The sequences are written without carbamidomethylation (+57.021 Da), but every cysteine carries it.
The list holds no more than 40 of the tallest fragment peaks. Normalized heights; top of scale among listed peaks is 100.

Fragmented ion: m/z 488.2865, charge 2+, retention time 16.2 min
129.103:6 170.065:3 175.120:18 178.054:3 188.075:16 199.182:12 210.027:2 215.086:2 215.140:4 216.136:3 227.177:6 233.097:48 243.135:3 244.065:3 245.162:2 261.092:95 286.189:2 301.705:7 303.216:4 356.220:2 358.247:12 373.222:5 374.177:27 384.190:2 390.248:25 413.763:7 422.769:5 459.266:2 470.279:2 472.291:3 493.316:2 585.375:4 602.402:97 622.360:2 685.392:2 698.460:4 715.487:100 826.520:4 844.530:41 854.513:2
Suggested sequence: MEIIVSKR (99%)
Elemental formula: C42H78N12O12S | Theoretical neutral mass: 974.5583 Da | Mass error: +0.2 ppm | Explained intensity: 92% | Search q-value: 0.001 | Protein match: LL-diaminopimelate aminotransferase (dapC, Q1Q3U7) | Residues: 1-8 | Taxon: Kuenenia stuttgartiensis
Fragment assignments:
mz,ion
175.120,y1
199.182,int II-CO
215.140,int EI-CO
216.136,int SK
227.177,int II
233.097,a2
243.135,int EI
245.162,y4++
261.092,b2
286.189,y2-NH3
301.705,y5++
303.216,y2
356.220,int EII
358.247,y6++
373.222,y3-NH3
374.177,b3
390.248,y3
413.763,y7-H2O++
422.769,y7++
472.291,y4-NH3
585.375,y5-NH3
602.402,y5
698.460,y6-NH3
715.487,y6
826.520,y7-H2O
844.530,y7

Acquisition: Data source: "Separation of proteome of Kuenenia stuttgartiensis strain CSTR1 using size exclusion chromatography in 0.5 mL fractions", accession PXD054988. The sample originates from Candidatus Kuenenia stuttgartensis. Sample details: run type: fraction series; strain: CSTR1; material: cell extract; extract: size exclusion fraction F17 (0.5 mL); fraction: F17. The protein sample was treated with trypsin for digestion. Which instrument and fragmentation? Orbitrap Fusion and HCD.